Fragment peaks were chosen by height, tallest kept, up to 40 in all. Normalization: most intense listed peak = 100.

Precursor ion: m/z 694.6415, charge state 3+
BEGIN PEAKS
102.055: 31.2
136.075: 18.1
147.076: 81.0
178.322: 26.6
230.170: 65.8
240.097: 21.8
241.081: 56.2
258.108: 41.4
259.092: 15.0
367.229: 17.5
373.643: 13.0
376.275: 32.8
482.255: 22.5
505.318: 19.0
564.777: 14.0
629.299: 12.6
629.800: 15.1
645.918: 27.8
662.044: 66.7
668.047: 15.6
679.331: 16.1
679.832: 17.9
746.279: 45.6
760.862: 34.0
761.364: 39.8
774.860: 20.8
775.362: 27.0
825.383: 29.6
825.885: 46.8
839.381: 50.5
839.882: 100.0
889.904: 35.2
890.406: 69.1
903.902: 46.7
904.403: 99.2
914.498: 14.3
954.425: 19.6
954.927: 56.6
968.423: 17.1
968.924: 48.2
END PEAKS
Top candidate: [TMT6plex]-HDC[Methylthio]DLLREQYEEEQ
Confidence: firm, 99%
Also possible: nothing close
Elemental formula: C83[13C]4H133N22[15N]O32S2; Matched intensity: 52%; Measured neutral mass: 2080.903 Da; Stretches of unproven order: C3-D4, L5-R7, Q9-Y10
Ion assignments: 147.076 = y1 | 367.229 = b1 | 482.255 = b2 | 746.279 = b4 | 373.643 = b4(2+) | 564.777 = b7(2+) | 629.299 = b8(2+) | 774.860 = b10(2+) | 839.381 = b11(2+) | 903.902 = b12(2+) | 968.423 = b13(2+) | 258.108 = y2-18 | 259.092 = y2-17 | 102.055 = immonium E | 136.075 = immonium Y | 230.170 = intact tag | 629.800 = b8(2+) isotope | 775.362 = b10(2+) isotope | 839.882 = b11(2+) isotope | 904.403 = b12(2+) isotope

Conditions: Organism: Mus musculus. Sample conditions: strain: C57BL/6J; material: quadriceps muscle; extract: TiO2 phosphopeptide enrichment (acetyl-lysine flow-through); sex: female; mixed groups: young, aged, aged + Corylin, pooled reference. Protease used: trypsin. Spectrometer: Orbitrap Fusion Lumos.